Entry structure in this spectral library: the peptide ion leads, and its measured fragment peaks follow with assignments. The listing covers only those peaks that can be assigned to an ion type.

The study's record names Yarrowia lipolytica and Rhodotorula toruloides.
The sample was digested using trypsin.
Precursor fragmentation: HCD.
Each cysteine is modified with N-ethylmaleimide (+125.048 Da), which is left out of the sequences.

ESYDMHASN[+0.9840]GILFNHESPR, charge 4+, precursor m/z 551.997
m/z 110.0702, y 17.4, id H immonium
m/z 120.0797, y 29.4, id F immonium
m/z 136.0745, y 100.0, id Y immonium
m/z 189.0856, y 6.9, id a2
m/z 199.0699, y 11.3, id b2-18
m/z 269.1052, y 13.6, id int. MH
m/z 279.0959, y 7.9, id int. YD
m/z 313.1555, y 8.2, id y5^2
m/z 359.2027, y 11.6, id y3
m/z 370.1762, y 8.9, id y6^2
m/z 384.1324, y 11.4, id int. DMH
m/z 443.7108, y 23.5, id y7^2
m/z 477.1599, y 8.5, id b4-18
m/z 488.2440, y 15.3, id y4
m/z 497.9769, y 6.1, id y17^4
m/z 498.2279, y 7.3, id y17^4 isotope
m/z 500.2523, y 38.7, id y8^2
m/z 527.2573, y 48.0, id y14^3
m/z 570.9373, y 40.7, id y15^3
m/z 585.3056, y 19.9, id y10^2
m/z 609.2800, y 87.5, id y16^3
m/z 625.3022, y 16.1, id y5
m/z 642.8193, y 18.6, id y11^2
m/z 663.6345, y 40.2, id y17^3
m/z 686.3348, y 26.4, id y12^2
m/z 692.6470, y 11.1, id y18^3
m/z 692.9794, y 17.5, id y18^3 isotope
m/z 721.8524, y 31.7, id y13^2
m/z 739.3476, y 18.6, id y6
m/z 790.3832, y 8.3, id y14^2
m/z 886.4132, y 20.2, id y7
m/z 999.5001, y 9.0, id y8
m/z 1075.3812, y 6.8, id b10-18
Estimated confidence: 0.99

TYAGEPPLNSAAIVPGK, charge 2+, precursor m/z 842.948
m/z 136.0745, y 7.9, id Y immonium
m/z 147.1113, y 4.4, id y1
m/z 204.1330, y 5.4, id y2
m/z 237.1219, y 35.7, id a2
m/z 258.1067, y 10.5, id int. AGE
m/z 265.1168, y 22.9, id b2
m/z 283.1762, y 3.6, id y3-18
m/z 301.1861, y 63.0, id y3
m/z 308.1977, y 3.4, id int. PPL
m/z 336.1530, y 8.8, id b3
m/z 375.1614, y 3.3, id b4-18
m/z 393.1776, y 6.0, id b4
m/z 400.2549, y 14.3, id y4
m/z 422.2397, y 3.2, id int. PPLN
m/z 494.2229, y 6.2, id a5
m/z 504.2087, y 7.0, id b5-18
m/z 522.2188, y 10.7, id b5
m/z 582.3428, y 86.1, id y12^2
m/z 1066.6160, y 6.3, id y11
m/z 1163.6799, y 100.0, id y12
m/z 1172.5527, y 4.0, id b12
m/z 1285.6459, y 3.8, id b13
m/z 1349.7258, y 6.5, id y14
m/z 1384.7189, y 7.6, id b14
Estimated confidence: 0.99

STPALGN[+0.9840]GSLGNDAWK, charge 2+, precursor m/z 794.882
m/z 129.1017, y 2.5, id y1-18
m/z 141.1008, y 13.8, id int. PA-28
m/z 147.1114, y 4.6, id y1
m/z 159.0905, y 4.2, id W immonium
m/z 161.0906, y 2.9, id a2
m/z 169.0957, y 35.0, id int. PA
m/z 189.0868, y 3.1, id b2
m/z 268.1281, y 5.1, id b3-18
m/z 282.1795, y 14.9, id int. PAL
m/z 286.1373, y 3.0, id b3
m/z 329.1830, y 3.1, id a4
m/z 333.1900, y 7.3, id y2
m/z 339.1618, y 2.9, id b4-18
m/z 339.2014, y 4.4, id int. PALG
m/z 357.1760, y 14.0, id b4
m/z 404.2287, y 5.7, id y3
m/z 452.2509, y 6.3, id b5-18
m/z 454.2285, y 12.1, id int. PALGN[+0.9840]
m/z 470.2624, y 3.6, id b5
m/z 616.7954, y 5.8, id y12^2
m/z 690.3184, y 9.3, id y6
m/z 691.8417, y 6.8, id y14-18^2
m/z 700.8441, y 100.0, id y14^2
m/z 785.8714, y 5.0, id precursor-18^2
m/z 803.3987, y 6.8, id y7
m/z 890.4377, y 7.2, id y8
m/z 947.4577, y 24.6, id y9
m/z 1062.4863, y 25.2, id y10
m/z 1101.4884, y 4.0, id y11-18
m/z 1119.5062, y 78.2, id y11
m/z 1232.5917, y 32.0, id y12
m/z 1303.6202, y 11.3, id y13
m/z 1400.6770, y 10.3, id y14
Estimated confidence: 0.99

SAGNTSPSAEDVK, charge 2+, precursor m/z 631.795
m/z 129.1021, y 7.2, id y1-18
m/z 131.0802, y 26.3, id a2
m/z 147.1118, y 7.2, id y1
m/z 159.0752, y 29.3, id b2
m/z 172.0704, y 7.4, id int. GN
m/z 198.0876, y 4.3, id b3-18
m/z 216.0982, y 10.5, id b3
m/z 246.1801, y 23.7, id y2
m/z 330.1390, y 12.8, id b4
m/z 361.2085, y 6.5, id y3
m/z 413.1736, y 7.0, id b5-18
m/z 414.1608, y 8.2, id b5-17
m/z 431.1854, y 14.3, id b5
m/z 458.2202, y 7.3, id y9-18^2
m/z 490.2435, y 6.4, id y4
m/z 500.2050, y 20.2, id b6-18
m/z 501.1946, y 12.1, id b6-17
m/z 515.7448, y 5.6, id y10-17^2
m/z 543.7579, y 15.4, id y11-18^2
m/z 544.2502, y 5.3, id y11-17^2
m/z 622.7918, y 20.3, id precursor-18^2
m/z 745.3722, y 100.0, id y7
m/z 832.4034, y 64.7, id y8
m/z 933.4532, y 44.6, id y9
m/z 1030.4725, y 6.1, id y10-17
m/z 1047.4934, y 9.0, id y10
m/z 1087.4872, y 5.8, id y11-17
m/z 1104.5205, y 29.2, id y11
Estimated confidence: 0.99

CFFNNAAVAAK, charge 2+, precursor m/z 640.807
m/z 120.0801, y 23.9, id F immonium
m/z 129.1014, y 4.8, id y1-18
m/z 143.1170, y 3.6, id int. AV-28
m/z 147.1120, y 10.6, id y1
m/z 171.1127, y 3.0, id int. AV
m/z 200.1380, y 3.1, id y2-18
m/z 201.0686, y 7.5, id a1
m/z 201.1222, y 7.9, id y2-17
m/z 218.1490, y 8.3, id y2
m/z 262.1185, y 4.7, id int. FN
m/z 289.1866, y 13.8, id y3
m/z 348.1370, y 100.0, id a2
m/z 376.1318, y 28.0, id b2
m/z 388.2539, y 7.7, id y4
m/z 409.1877, y 4.5, id int. FFN
m/z 459.2888, y 5.8, id y5
m/z 523.2009, y 4.1, id b3
m/z 530.3279, y 9.4, id y6
m/z 632.3000, y 5.1, id precursor-17^2
m/z 644.3693, y 9.1, id y7
m/z 758.4147, y 32.3, id y8
m/z 888.4588, y 7.5, id y9-17
m/z 905.4807, y 69.2, id y9
Estimated confidence: 0.99

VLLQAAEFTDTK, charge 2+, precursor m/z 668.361
m/z 120.0796, y 20.2, id F immonium
m/z 129.1012, y 10.0, id y1-18
m/z 147.1125, y 13.2, id y1
m/z 185.1635, y 48.9, id a2
m/z 200.1024, y 8.3, id int. QA
m/z 213.1586, y 60.6, id b2
m/z 242.1482, y 27.6, id int. LQ
m/z 248.1586, y 14.8, id y2
m/z 313.1880, y 10.5, id int. LQA
m/z 326.2434, y 17.5, id b3
m/z 464.2340, y 9.2, id y4
m/z 562.2890, y 10.9, id y10^2
m/z 611.2999, y 27.7, id y5
m/z 740.3390, y 19.9, id y6
m/z 811.3806, y 37.2, id y7
m/z 882.4186, y 100.0, id y8
m/z 993.4531, y 29.8, id y9-17
m/z 1010.4769, y 45.3, id y9
m/z 1123.5577, y 67.7, id y10
m/z 1236.6478, y 16.2, id y11
Estimated confidence: 0.99